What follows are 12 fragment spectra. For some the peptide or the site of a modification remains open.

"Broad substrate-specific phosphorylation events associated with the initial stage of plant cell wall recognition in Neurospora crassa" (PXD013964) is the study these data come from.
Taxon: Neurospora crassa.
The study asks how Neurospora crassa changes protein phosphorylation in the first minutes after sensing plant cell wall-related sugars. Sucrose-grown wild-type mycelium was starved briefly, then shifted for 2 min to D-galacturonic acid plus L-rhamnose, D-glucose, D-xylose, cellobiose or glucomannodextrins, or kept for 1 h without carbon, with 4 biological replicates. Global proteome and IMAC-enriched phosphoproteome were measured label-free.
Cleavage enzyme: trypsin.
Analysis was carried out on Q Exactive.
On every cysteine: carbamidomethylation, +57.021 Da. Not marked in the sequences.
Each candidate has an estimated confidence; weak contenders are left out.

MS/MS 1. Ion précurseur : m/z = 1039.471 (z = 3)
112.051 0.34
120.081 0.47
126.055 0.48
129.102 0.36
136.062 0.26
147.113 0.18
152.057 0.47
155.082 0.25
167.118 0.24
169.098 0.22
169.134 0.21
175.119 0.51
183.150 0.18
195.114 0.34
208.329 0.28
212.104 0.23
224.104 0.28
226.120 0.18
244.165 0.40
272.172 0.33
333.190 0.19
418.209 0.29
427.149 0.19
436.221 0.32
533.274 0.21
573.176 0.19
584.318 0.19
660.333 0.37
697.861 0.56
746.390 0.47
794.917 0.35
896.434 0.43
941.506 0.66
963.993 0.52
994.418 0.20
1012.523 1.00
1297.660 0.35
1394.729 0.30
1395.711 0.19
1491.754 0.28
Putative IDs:
- QGT[+79.9663]PGS[+79.9663]VTGFPPPSGPPPPGMAPLAPTEGTR with an M+1 precursor (50%)
- QGT[+79.9663]PGSVT[+79.9663]GFPPPSGPPPPGMAPLAPTEGTR with an M+1 precursor (30%)
- QGTPGS[+79.9663]VT[+79.9663]GFPPPSGPPPPGMAPLAPTEGTR with an M+1 precursor (10%)
Species: Neurospora crassa
Interpreted peaks (top candidate): 175.119 (y1), 333.190 (y3), 660.333 (y6), 941.506 (y9), 1297.660 (y13), 1394.729 (y14), 697.861 (y14++), 1491.754 (y15), 746.390 (y15++), 794.917 (y16++), 963.993 (y20++), 994.418 (b10-H3PO4), 155.082 (PG internal), 167.118 (PP-CO internal), 169.098 (AP internal), 195.114 (PP internal), 436.221 (PPPSG internal), 533.274 (PPPSGP internal), 120.081 (immonium F)

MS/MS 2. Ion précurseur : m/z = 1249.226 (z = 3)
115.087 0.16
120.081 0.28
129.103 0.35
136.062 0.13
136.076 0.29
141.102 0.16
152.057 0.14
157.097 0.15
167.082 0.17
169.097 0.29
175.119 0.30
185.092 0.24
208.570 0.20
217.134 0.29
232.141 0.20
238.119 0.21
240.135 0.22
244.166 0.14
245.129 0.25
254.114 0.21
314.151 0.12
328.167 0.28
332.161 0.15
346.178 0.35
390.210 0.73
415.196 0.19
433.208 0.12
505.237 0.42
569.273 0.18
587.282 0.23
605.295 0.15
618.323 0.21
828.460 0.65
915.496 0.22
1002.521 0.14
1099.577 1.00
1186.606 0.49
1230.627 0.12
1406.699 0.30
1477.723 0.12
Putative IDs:
- ATSPFTPTSPFSYGGYSPSS[+79.9663]PAAGYSPSSPLLDSAGR with an M+1 precursor (25%)
- ATSPFTPTS[+79.9663]PFSYGGYSPSSPAAGYSPSSPLLDSAGR with an M+1 precursor (25%)
- ATSPFTPTSPFSYGGYS[+79.9663]PSSPAAGYSPSSPLLDSAGR with an M+1 precursor (20%)
- ATSPFTPTSPFSYGGYSPS[+79.9663]SPAAGYSPSSPLLDSAGR with an M+1 precursor (5%)
- something unlisted (25%)
Interpreted peaks (top candidate): 175.119 (y1), 232.141 (y2), 390.210 (y4), 505.237 (y5), 618.323 (y6), 828.460 (y8), 915.496 (y9), 1002.521 (y10), 1099.577 (y11), 1186.606 (y12), 1406.699 (y14), 1477.723 (y15), 605.295 (b6), 587.282 (b6-H2O), 141.102 (PA-CO internal), 157.097 (SP-CO internal), 167.082 (SP-H2O internal), 169.097 (PA internal), 185.092 (SP internal), 217.134 (PF-CO internal), 240.135 (PAA internal), 245.129 (PF internal), 314.151 (SPF-H2O internal), 328.167 (PFT-H2O internal), 332.161 (SPF internal), 346.178 (PFT internal), 433.208 (TSPF internal), 120.081 (immonium F), 136.076 (immonium Y)

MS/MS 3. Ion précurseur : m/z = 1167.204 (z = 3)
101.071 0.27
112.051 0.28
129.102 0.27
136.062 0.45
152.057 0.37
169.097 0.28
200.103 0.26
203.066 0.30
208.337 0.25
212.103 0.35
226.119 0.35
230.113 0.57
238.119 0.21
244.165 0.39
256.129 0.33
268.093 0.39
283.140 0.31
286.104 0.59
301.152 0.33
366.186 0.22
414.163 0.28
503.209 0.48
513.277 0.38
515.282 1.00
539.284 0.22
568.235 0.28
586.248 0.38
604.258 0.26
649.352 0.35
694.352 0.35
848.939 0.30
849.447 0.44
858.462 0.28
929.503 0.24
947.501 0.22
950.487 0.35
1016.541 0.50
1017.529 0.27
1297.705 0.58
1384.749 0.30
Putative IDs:
- DSTQATPSALS[+79.9663]T[+79.9663]PSTPVNAQSPALSASQKPSSPK with an M+1 precursor (15%)
- DSTQATPSALST[+79.9663]PST[+79.9663]PVNAQSPALSASQKPSSPK with an M+1 precursor (15%)
- DSTQATPSALS[+79.9663]TPST[+79.9663]PVNAQSPALSASQKPSSPK with an M+1 precursor (10%)
- DSTQATPS[+79.9663]ALST[+79.9663]PSTPVNAQSPALSASQKPSSPK with an M+1 precursor (10%)
- something unlisted (50%)
Interpreted peaks (top candidate): 244.165 (y2), 515.282 (y5), 858.462 (y8), 929.503 (y9), 1016.541 (y10), 1297.705 (y13), 649.352 (y13++), 1384.749 (y14), 849.447 (y17++), 947.501 (y19++), 203.066 (b2), 503.209 (b5), 604.258 (b6), 129.102 (y1-H2O), 286.104 (b3-H2O), 414.163 (b4-H2O), 586.248 (b6-H2O), 169.097 (PA internal), 200.103 (QA internal), 212.103 (TQ-H2O internal), 230.113 (TQ internal), 238.119 (PSA-H2O internal), 256.129 (PSA internal), 283.140 (TQA-H2O internal), 301.152 (TQA internal), 101.071 (immonium Q)

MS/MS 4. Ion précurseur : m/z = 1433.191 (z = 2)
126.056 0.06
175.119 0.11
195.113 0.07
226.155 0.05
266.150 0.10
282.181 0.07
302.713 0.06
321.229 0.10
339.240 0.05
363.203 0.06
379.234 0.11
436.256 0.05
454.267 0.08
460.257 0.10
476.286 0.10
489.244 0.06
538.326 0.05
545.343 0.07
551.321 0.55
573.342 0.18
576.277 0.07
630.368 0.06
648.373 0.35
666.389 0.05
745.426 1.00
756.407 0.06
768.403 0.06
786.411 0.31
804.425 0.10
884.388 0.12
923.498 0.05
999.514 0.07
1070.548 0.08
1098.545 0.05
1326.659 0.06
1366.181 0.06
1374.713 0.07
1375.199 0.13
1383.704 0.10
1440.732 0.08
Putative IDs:
- KPLAQQQETSQSPSSVAGGVPLSGTSS[+79.9663]R with an M+1 precursor (35%)
- KPLAQQQETSQSPSSVAGGVPLSGTS[+79.9663]SR with an M+1 precursor (25%)
- KPLAQQQETSQSPSSVAGGVPLSGT[+79.9663]SSR with an M+1 precursor (20%)
- KPLAQQQETSQSPSSVAGGVPLS[+79.9663]GTSSR with an M+1 precursor (5%)
Species: Neurospora crassa
Interpreted peaks (top candidate): 175.119 (y1), 884.388 (y8), 226.155 (b2), 339.240 (b3), 538.326 (b5), 666.389 (b6), 923.498 (b8), 1326.659 (b12), 489.244 (y5-H3PO4), 576.277 (y6-H3PO4), 786.411 (y8-H3PO4), 999.514 (y11-H3PO4), 1070.548 (y12-H3PO4), 1440.732 (y16-H3PO4), 321.229 (b3-H2O), 648.373 (b6-H2O), 1383.704 (precursor-H3PO4++), 282.181 (PLA internal)

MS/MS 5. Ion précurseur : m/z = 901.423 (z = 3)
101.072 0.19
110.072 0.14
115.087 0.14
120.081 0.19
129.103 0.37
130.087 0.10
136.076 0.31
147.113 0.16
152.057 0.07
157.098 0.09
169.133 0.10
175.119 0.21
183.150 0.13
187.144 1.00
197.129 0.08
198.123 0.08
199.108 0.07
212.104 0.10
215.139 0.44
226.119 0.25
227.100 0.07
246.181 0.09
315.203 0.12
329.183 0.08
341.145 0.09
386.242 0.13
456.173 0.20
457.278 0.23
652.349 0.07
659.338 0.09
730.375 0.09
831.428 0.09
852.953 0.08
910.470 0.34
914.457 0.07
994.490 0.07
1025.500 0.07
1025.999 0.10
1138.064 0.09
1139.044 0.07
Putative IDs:
- TLNPQDDPFRPVTQYTASDAAS[+79.9663]VK with an M+1 precursor (98%)
Species: Neurospora crassa | Order not fixed by the main ion series: T1-L2, P4-S22
Interpreted peaks: 147.113 (y1), 246.181 (y2), 215.139 (b2), 329.183 (b3), 129.103 (y1-H2O), 130.087 (y1-NH3), 315.203 (y3-H3PO4), 386.242 (y4-H3PO4), 457.278 (y5-H3PO4), 659.338 (y7-H3PO4), 730.375 (y8-H3PO4), 831.428 (y9-H3PO4), 994.490 (y10-H3PO4), 910.470 (y17-H3PO4++), 1025.500 (y19-H3PO4++), 1138.064 (y21-H3PO4++), 197.129 (b2-H2O), 187.144 (a2), 198.123 (PQ-CO internal), 212.104 (NP internal), 226.119 (PQ internal), 341.145 (PQD internal), 456.173 (PQDD internal), 101.072 (immonium Q), 120.081 (immonium F), 136.076 (immonium Y), 1025.999 (y19-H3PO4++ isotope)

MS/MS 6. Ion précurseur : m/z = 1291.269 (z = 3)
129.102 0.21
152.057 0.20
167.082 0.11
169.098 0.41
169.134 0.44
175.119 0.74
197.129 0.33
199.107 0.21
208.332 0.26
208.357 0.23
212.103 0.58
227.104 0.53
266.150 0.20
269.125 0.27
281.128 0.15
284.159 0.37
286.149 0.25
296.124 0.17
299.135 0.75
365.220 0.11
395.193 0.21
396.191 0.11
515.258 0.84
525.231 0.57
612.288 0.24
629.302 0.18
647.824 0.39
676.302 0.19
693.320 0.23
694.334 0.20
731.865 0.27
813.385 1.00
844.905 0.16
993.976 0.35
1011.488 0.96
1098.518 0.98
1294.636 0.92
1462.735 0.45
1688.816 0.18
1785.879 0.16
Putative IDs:
- ERPIS[+79.9663]EMTVSEISGSSIPNSPEPAPVSPTPSNPQDR with an M+2 precursor (30%)
- ERPISEMTVS[+79.9663]EISGSSIPNSPEPAPVSPTPSNPQDR with an M+2 precursor (20%)
- ERPISEMT[+79.9663]VSEISGSSIPNSPEPAPVSPTPSNPQDR with an M+2 precursor (20%)
- ERPISEMTVSEIS[+79.9663]GSSIPNSPEPAPVSPTPSNPQDR with an M+2 precursor (10%)
- something unlisted (20%)
Interpreted peaks (top candidate): 175.119 (y1), 515.258 (y4), 629.302 (y5), 813.385 (y7), 1011.488 (y9), 1098.518 (y10), 1294.636 (y12), 647.824 (y12++), 1462.735 (y14), 731.865 (y14++), 1688.816 (y16), 844.905 (y16++), 993.976 (y19++), 286.149 (b2), 269.125 (b2-NH3), 1785.879 (b17-H3PO4), 169.098 (PA internal), 169.134 (PV-CO internal), 197.129 (PV internal), 199.107 (PT internal), 212.103 (PN internal), 227.104 (PE internal), 266.150 (PAP internal), 284.159 (PVS internal), 299.135 (PNS internal), 365.220 (PAPV internal), 395.193 (PEPA internal), 396.191 (PNSP internal), 525.231 (PNSPE internal)

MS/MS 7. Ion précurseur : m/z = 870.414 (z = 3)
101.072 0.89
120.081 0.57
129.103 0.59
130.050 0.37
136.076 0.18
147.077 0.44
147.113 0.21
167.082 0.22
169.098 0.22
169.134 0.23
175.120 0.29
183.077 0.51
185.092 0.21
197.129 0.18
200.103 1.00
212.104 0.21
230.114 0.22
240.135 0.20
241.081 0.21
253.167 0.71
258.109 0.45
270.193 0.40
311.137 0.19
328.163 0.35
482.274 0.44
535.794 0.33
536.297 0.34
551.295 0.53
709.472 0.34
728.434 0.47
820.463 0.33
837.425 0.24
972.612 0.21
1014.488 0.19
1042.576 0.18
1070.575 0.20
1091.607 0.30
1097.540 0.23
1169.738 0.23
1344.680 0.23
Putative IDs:
- IRPDS[+79.9663]PSTTQTPSSTRPVSEKEQ with an M+1 precursor (45%)
- IRPDSPSTTQT[+79.9663]PSSTRPVSEKEQ with an M+1 precursor (5%)
- something unlisted (50%)
Interpreted peaks (top candidate): 147.077 (y1), 1344.680 (y12), 270.193 (b2), 482.274 (b4), 130.050 (y1-NH3), 258.109 (y2-H2O), 253.167 (b2-NH3), 175.120 (b3-H2O++), 551.295 (b5-H3PO4), 837.425 (precursor-H3PO4+++), 101.072 (immonium Q)

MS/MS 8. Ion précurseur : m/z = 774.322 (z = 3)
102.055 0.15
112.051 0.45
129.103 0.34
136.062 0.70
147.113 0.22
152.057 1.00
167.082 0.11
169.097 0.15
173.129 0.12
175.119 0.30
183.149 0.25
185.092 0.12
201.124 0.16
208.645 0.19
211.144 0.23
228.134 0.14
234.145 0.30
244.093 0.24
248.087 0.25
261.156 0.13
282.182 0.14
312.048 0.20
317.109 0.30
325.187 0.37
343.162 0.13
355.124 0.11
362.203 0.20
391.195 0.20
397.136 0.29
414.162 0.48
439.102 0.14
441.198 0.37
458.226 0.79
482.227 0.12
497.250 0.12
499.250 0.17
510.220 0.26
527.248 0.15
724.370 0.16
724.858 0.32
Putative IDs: none found

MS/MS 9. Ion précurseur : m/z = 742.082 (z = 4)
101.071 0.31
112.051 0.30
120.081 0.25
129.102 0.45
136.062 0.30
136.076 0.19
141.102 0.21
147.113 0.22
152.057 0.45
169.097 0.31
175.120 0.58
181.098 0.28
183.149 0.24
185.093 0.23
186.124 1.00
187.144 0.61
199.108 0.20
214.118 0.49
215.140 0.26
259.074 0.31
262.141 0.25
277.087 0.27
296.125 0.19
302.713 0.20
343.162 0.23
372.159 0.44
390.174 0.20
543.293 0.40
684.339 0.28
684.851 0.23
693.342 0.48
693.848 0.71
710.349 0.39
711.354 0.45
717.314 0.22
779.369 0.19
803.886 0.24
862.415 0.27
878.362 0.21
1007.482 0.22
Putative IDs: no confident match

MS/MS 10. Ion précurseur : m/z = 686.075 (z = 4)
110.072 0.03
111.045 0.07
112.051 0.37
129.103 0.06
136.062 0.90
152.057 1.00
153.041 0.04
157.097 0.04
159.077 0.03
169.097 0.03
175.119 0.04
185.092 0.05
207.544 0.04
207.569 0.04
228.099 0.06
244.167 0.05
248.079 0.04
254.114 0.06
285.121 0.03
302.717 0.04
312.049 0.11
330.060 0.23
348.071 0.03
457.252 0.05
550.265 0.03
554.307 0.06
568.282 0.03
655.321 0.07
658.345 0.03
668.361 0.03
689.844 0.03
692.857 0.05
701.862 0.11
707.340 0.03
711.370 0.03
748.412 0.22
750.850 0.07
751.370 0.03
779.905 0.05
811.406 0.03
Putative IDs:
- ASSPSSPPAGGSTGVSSARPSS[+79.9663]PPPPGGAR with an M+1 precursor (65%)
- ASSPSSPPAGGSTGVSSARPS[+79.9663]SPPPPGGAR with an M+1 precursor (15%)
- ASSPSSPPAGGSTGVSS[+79.9663]ARPSSPPPPGGAR with an M+1 precursor (5%)
Species: Neurospora crassa
Interpreted peaks (top candidate): 175.119 (y1), 457.252 (y5), 554.307 (y6), 748.412 (y8), 707.340 (y14++), 750.850 (y15++), 159.077 (b2), 658.345 (y14-H3PO4++), 701.862 (y15-H3PO4++), 779.905 (y17-H3PO4++), 228.099 (b3-H2O)

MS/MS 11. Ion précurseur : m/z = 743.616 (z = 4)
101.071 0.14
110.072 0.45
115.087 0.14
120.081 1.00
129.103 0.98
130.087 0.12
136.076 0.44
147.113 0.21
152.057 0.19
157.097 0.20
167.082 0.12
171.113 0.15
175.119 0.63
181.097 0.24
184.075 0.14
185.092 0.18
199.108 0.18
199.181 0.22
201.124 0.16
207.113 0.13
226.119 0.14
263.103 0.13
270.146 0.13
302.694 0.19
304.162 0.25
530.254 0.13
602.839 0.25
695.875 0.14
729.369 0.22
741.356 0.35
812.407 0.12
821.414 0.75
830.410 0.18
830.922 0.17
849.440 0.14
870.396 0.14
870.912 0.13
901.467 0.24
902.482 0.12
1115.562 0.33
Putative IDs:
- LLKDSYEPTAIPSPPRPWT[+79.9663]PNPEER with an M+1 precursor (80%)
- LLKDSYEPTAIPS[+79.9663]PPRPWTPNPEER with an M+1 precursor (5%)
Species: Neurospora crassa
Interpreted peaks (top candidate): 175.119 (y1), 304.162 (y2), 530.254 (y4), 741.356 (y6), 870.396 (y14++), 849.440 (b7), 1115.562 (b19++), 729.369 (y12-H3PO4++), 821.414 (y14-H3PO4++), 199.181 (a2), 270.146 (PTA internal), 136.076 (immonium Y)

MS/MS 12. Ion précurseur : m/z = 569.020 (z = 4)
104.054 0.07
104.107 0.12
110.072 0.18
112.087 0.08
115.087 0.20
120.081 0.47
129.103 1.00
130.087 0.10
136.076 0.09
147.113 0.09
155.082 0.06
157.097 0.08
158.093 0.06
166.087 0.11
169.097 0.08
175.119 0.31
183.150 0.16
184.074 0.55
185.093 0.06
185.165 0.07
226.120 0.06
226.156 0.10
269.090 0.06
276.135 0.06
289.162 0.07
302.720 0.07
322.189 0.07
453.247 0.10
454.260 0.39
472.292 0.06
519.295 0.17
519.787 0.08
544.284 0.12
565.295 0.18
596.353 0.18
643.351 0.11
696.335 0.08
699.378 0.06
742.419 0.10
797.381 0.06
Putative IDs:
- VKPKPMCPAS[+79.9663]PTTTMSTTTR with an M+1 precursor (50%)
- VKPKPMCPASPT[+79.9663]TTMSTTTR with an M+1 precursor (5%)
- something unlisted (45%)
Interpreted peaks (top candidate): 175.119 (y1), 565.295 (y5), 696.335 (y6), 797.381 (y7), 158.093 (y1-NH3), 544.284 (precursor-H3PO4++++), 104.054 (immonium M), 112.087 (immonium R-NH3)